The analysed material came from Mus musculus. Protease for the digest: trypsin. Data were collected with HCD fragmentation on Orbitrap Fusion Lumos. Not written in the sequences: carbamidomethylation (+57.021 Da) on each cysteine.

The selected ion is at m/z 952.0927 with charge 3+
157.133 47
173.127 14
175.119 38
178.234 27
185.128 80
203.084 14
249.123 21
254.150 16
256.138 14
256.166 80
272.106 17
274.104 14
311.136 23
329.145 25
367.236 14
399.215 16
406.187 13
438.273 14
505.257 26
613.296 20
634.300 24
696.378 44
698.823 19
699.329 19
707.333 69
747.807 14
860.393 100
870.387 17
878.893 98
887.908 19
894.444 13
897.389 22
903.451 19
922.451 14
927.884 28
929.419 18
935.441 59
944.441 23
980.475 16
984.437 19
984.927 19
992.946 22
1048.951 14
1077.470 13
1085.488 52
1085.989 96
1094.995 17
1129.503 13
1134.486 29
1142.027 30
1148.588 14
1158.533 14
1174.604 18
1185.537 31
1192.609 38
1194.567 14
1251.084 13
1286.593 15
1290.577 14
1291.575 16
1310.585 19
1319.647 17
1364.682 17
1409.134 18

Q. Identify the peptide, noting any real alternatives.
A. AIAMSLGQDIPMDQRAES(+79.97)PEEVACR [very high, 99%]

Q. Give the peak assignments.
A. 157.13 (a(2)); 175.12 (y(1)); 185.13 (b(2)); 203.08 (internal AM); 256.17 (b(3)); 406.19 (y(3)); 505.26 (y(4)); 634.30 (y(5)); 699.33 (internal PMDQRA); 707.33 (y(12)-H3PO4^2+); 747.81 (y(12)-NH3^2+); 860.39 (y(7)); 878.89 (y(15)-H3PO4^2+); 927.88 (y(15)^2+); 929.42 (y(8)-H3PO4); 935.44 (y(16)-H3PO4^2+); 984.44 (y(16)^2+); 992.95 (y(17)-H3PO4^2+); 1085.49 (y(19)-H3PO4^2+); 1085.99 (y(19)-H3PO4^2+ iso1); 1129.50 (y(10)-H3PO4); 1134.49 (y(19)^2+); 1142.03 (y(20)-H3PO4^2+); 1185.54 (y(21)-H3PO4^2+); 1251.08 (y(22)-H3PO4^2+); 1286.59 (y(23)-H3PO4^2+); 1291.58 (b(24)-H3PO4^2+)

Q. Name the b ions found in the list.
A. b2 and b3.